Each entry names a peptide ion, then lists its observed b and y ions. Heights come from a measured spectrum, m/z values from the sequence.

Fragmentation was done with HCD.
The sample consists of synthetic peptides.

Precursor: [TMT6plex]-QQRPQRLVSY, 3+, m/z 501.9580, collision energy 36
1) 862.48 = 100% [y7]
2) 182.08 = 85% [y1]
3) 269.11 = 63% [y2]
4) 321.70 = 50% [b3++]
5) 358.23 = 39% [b1]
6) 486.29 = 30% [b2]
7) 434.25 = 20% [b5++]
8) 573.82 = 13% [y9++]
9) 512.30 = 11% [b6++]
10) 765.43 = 11% [y6]
11) 568.85 = 9% [b7++]
12) 637.37 = 7% [y5]
13) 431.74 = 4% [y7++]
14) 509.79 = 4% [y8++]
15) 618.38 = 4% [b8++]
16) 642.39 = 4% [b3]
17) 867.50 = 4% [b5]

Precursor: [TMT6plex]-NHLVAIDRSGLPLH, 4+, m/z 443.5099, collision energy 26
1) 481.27 = 100% [b2]
2) 156.08 = 79% [y1]
3) 539.80 = 66% [y10++]
4) 589.34 = 62% [y11++]
5) 297.68 = 45% [b3++]
6) 703.41 = 42% [b11++]
7) 241.14 = 30% [b2++]
8) 347.22 = 15% [b4++]
9) 366.21 = 14% [y3]
10) 469.28 = 14% [b11+++]
11) 504.29 = 13% [y9++]
12) 344.21 = 12% [b1]
13) 594.36 = 9% [b3]
14) 646.87 = 8% [b10++]
15) 382.73 = 6% [b5++]
16) 645.88 = 6% [y12++]
17) 390.23 = 5% [y7++]
18) 269.16 = 3% [y2]
19) 501.63 = 3% [b12+++]
20) 539.32 = 3% [b13+++]
21) 447.74 = 2% [y8++]
22) 623.35 = 2% [y6]
23) 894.48 = 2% [y8]
24) 431.58 = 1% [b10+++]
25) 479.30 = 1% [y4]
26) 1007.56 = 1% [y9]

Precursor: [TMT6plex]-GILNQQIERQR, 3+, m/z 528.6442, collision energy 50
1) 400.28 = 100% [b2]
2) 287.19 = 67% [b1]
3) 175.12 = 37% [y1]
4) 513.36 = 36% [b3]
5) 627.40 = 22% [b4]
6) 303.18 = 18% [y2]
7) 230.14 = 6% [y3++]
8) 755.46 = 5% [b5]
9) 641.38 = 4% [b9++]
10) 459.28 = 2% [y3]
11) 883.52 = 2% [b6]
12) 588.32 = 1% [y4]
13) 701.41 = 1% [y5]
14) 1125.65 = 1% [b8]

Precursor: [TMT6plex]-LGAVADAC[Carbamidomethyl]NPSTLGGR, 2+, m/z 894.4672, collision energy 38
1) 1032.49 = 100% [y10]
2) 471.31 = 81% [b3]
3) 756.45 = 77% [b6]
4) 343.25 = 51% [b1]
5) 570.38 = 50% [b4]
6) 400.28 = 48% [b2]
7) 687.38 = 37% [y7]
8) 1101.56 = 28% [b9]
9) 641.42 = 23% [b5]
10) 175.12 = 22% [y1]
11) 1218.55 = 22% [y12]
12) 1445.68 = 21% [y15]
13) 827.48 = 20% [b7]
14) 987.51 = 16% [b8]
15) 289.16 = 14% [y3]
16) 402.25 = 14% [y4]
17) 1147.52 = 13% [y11]
18) 961.45 = 11% [y9]
19) 801.42 = 10% [y8]
20) 1317.62 = 9% [y13]
21) 503.29 = 7% [y5]
22) 1388.66 = 5% [y14]
23) 232.14 = 4% [y2]
24) 590.33 = 4% [y6]

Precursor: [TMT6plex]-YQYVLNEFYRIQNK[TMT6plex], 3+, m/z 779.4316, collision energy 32
1) 599.35 = 100% [y7++]
2) 972.53 = 89% [y13++]
3) 1139.59 = 66% [b7]
4) 908.50 = 58% [y12++]
5) 376.28 = 55% [y1]
6) 393.23 = 55% [b1]
7) 731.46 = 51% [y4]
8) 783.42 = 46% [b4]
9) 618.38 = 44% [y3]
10) 896.51 = 38% [b5]
11) 826.97 = 36% [y11++]
12) 521.29 = 35% [b2]
13) 777.44 = 34% [y10++]
14) 684.36 = 33% [b3]
15) 490.32 = 32% [y2]
16) 803.42 = 30% [b10++]
17) 1286.66 = 20% [b8]
18) 720.89 = 19% [y9++]
19) 1010.55 = 17% [b6]
20) 981.01 = 14% [b13++]
21) 663.87 = 8% [y8++]

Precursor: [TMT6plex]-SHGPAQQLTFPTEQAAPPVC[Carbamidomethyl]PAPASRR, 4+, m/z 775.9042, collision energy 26
1) 902.96 = 100% [y17++]
2) 1027.02 = 51% [y19++]
3) 468.25 = 35% [b7++]
4) 976.49 = 33% [y18++]
5) 524.79 = 20% [b8++]
6) 404.22 = 18% [b6++]
7) 604.32 = 17% [y11++]
8) 1083.56 = 16% [y20++]
9) 639.84 = 14% [y12++]
10) 739.39 = 13% [y14++]
11) 454.26 = 12% [b2]
12) 602.31 = 11% [y17+++]
13) 575.31 = 10% [b9++]
14) 803.91 = 9% [y15++]
15) 854.43 = 9% [y16++]
16) 511.28 = 8% [b3]
17) 675.36 = 8% [y13++]
18) 807.43 = 8% [b6]
19) 1147.59 = 8% [y21++]
20) 340.19 = 6% [b5++]
21) 754.43 = 6% [y7]
22) 1296.69 = 6% [b10]
23) 679.37 = 5% [b5]
24) 876.45 = 5% [b14++]
25) 935.49 = 5% [b7]
26) 1149.62 = 4% [b9]
27) 175.12 = 3% [y1]
28) 648.85 = 3% [b10++]
29) 1048.57 = 3% [b8]
30) 1278.67 = 3% [y12]

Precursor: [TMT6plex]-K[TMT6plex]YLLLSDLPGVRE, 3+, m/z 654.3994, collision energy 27
1) 646.40 = 100% [b7++]
2) 670.39 = 44% [y6]
3) 488.83 = 26% [b4++]
4) 545.38 = 26% [b5++]
5) 702.95 = 23% [b8++]
6) 432.29 = 21% [b3++]
7) 557.30 = 15% [y5]
8) 872.45 = 9% [y8]
9) 588.89 = 8% [b6++]
10) 985.53 = 7% [y9]
11) 375.75 = 4% [b2++]
12) 1098.62 = 4% [y10]
13) 779.98 = 3% [b10++]
14) 785.42 = 3% [y7]
15) 279.16 = 2% [y5++]
16) 294.22 = 2% [b1++]
17) 829.52 = 2% [b11++]

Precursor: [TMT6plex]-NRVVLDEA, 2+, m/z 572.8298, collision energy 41
1) 463.78 = 100% [b6++]
2) 349.73 = 13% [b4++]
3) 406.27 = 11% [b5++]
4) 528.31 = 10% [b7++]
5) 698.45 = 5% [b4]
6) 926.56 = 4% [b6]
7) 344.21 = 3% [b1]
8) 500.31 = 3% [b2]
9) 334.12 = 2% [y3]
10) 599.38 = 2% [b3]
11) 801.45 = 2% [y7]
12) 811.54 = 2% [b5]
13) 219.10 = 1% [y2]

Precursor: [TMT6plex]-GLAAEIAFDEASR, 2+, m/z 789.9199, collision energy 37
1) 462.23 = 100% [y4]
2) 671.39 = 74% [b5]
3) 175.12 = 43% [y1]
4) 400.28 = 39% [b2]
5) 471.31 = 38% [b3]
6) 287.19 = 37% [b1]
7) 333.19 = 36% [y3]
8) 784.48 = 35% [b6]
9) 855.51 = 30% [b7]
10) 542.35 = 27% [b4]
11) 1117.61 = 19% [b9]
12) 908.45 = 16% [y8]
13) 1179.56 = 13% [y11]
14) 795.36 = 12% [y7]
15) 1108.53 = 12% [y10]
16) 262.15 = 10% [y2]
17) 1037.49 = 9% [y9]
18) 577.26 = 8% [y5]
19) 724.33 = 6% [y6]
20) 1002.58 = 5% [b8]
21) 1246.65 = 5% [b10]
22) 1292.65 = 4% [y12]

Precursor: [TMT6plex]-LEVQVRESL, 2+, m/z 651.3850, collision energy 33
1) 699.42 = 100% [b4]
2) 477.80 = 99% [b6++]
3) 472.30 = 90% [b2]
4) 343.25 = 67% [b1]
5) 571.37 = 57% [b3]
6) 959.52 = 57% [y8]
7) 542.32 = 52% [b7++]
8) 585.84 = 49% [b8++]
9) 830.47 = 42% [y7]
10) 798.49 = 39% [b5]
11) 219.13 = 38% [y2]
12) 731.40 = 18% [y6]
13) 132.10 = 16% [y1]
14) 603.35 = 15% [y5]
15) 504.28 = 14% [y4]
16) 348.18 = 6% [y3]